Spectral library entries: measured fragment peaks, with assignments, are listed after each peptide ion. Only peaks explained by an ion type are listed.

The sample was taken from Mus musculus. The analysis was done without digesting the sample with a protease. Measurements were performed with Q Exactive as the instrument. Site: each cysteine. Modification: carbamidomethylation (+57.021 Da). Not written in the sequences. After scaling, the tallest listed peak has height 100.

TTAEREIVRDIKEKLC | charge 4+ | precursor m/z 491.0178
- {175.107, 6%} [a2]
- {179.048, 9%} [y1]
- {203.102, 4%} [b2]
- {292.132, 3%} [y2]
- {549.268, 3%} [y4]
- {620.670, 2%} [y15 3+]
- {677.363, 4%} [y5]
- {790.446, 12%} [y6]
- {1153.594, 3%} [b10-H2O]
- {1171.605, 19%} [b10]
- {1687.918, 6%} [y13]
- {1740.936, 3%} [y14-H2O]
- {1741.939, 5%} [y14-H2O iso1]
- {1758.945, 100%} [y14]
- {1841.981, 9%} [y15-H2O]
- {1859.996, 71%} [y15]
- {1961.053, 8%} [precursor]
Match confidence: 0.98